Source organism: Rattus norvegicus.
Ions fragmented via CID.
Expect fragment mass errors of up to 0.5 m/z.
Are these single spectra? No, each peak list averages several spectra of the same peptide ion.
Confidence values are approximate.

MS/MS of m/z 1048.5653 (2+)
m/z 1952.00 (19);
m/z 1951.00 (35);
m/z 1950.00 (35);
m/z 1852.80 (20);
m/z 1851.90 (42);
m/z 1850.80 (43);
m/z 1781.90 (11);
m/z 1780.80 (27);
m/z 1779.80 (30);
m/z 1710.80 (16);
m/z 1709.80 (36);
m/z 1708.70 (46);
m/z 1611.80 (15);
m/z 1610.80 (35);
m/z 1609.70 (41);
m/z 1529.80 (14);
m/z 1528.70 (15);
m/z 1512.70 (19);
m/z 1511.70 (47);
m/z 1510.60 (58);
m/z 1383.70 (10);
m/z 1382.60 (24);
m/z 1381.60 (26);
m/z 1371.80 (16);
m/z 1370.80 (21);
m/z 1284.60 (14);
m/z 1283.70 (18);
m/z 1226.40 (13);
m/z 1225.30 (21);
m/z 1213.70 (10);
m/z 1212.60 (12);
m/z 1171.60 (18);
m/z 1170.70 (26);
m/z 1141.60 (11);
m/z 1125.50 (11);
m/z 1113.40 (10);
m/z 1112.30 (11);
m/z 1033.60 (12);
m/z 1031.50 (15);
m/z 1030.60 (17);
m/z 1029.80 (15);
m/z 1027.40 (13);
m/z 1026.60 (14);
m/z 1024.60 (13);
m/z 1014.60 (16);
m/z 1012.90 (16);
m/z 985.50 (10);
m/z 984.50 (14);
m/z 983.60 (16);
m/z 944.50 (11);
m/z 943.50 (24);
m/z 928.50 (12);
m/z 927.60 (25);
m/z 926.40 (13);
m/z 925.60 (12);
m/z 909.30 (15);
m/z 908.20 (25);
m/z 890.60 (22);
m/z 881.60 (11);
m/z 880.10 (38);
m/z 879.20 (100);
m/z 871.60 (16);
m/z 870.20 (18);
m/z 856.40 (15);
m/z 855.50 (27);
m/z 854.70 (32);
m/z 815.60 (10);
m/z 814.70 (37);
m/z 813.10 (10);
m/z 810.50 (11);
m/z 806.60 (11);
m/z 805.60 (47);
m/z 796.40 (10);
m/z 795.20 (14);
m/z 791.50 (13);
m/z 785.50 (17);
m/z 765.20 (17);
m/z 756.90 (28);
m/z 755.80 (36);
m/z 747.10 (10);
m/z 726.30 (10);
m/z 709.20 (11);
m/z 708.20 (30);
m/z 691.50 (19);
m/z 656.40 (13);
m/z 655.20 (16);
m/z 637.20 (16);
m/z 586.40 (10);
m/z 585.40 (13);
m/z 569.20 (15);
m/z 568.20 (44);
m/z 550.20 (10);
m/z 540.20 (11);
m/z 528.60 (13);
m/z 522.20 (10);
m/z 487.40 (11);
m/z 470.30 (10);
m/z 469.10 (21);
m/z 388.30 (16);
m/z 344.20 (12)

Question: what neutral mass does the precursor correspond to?
Taking the proton mass 1.00728 off the m/z and then multiplying by 2 gives 2095.116 Da.

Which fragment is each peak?
y4 = 388.30, b4 = 469.10, a5 = 540.20, b5-H2O = 550.20, b5 = 568.20, b5 isotope = 569.20, b6-H2O = 637.20, b6 = 655.20, b7-H2O = 708.20, b7 = 726.30, b14++ or y15-H2O++ = 755.80, b8-H2O = 795.20, b15++ or y16-H2O++ = 805.60, y16++ = 814.70, y17++ = 879.20, b9 = 926.40, y9 = 984.50, y9 isotope = 985.50, b11 = 1112.30, b11 isotope = 1113.40, y11 = 1170.70, y11 isotope = 1171.60, y12 = 1283.70, y12 isotope = 1284.60, y13 = 1370.80, y13 isotope = 1371.80, b13 = 1381.60, b13 isotope = 1382.60, b14 = 1510.60, b14 isotope = 1511.70, y15 = 1528.70, y15 isotope = 1529.80, b15 = 1609.70, b15 isotope = 1610.80, b16 = 1708.70, b16 isotope = 1709.80, b17 = 1779.80, b17 isotope = 1780.80, b18 = 1850.80, b18 isotope = 1851.90, b19 = 1950.00, b19 isotope = 1951.00

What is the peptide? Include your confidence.
Q[Gln->pyro-Glu]LDEVSASIDALREVVAAVK
Confidence: confident

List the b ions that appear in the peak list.
b4, b5, b6, b7, b9, b11, b13, b14, b15, b16, b17, b18 and b19.

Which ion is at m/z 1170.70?
What appears at m/z 1170.70 is y11, namely the last 11 residues (DALREVVAAVK), charge 1+.

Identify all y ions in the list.
y4, y9, y11, y12, y13, y15, y16 and y17.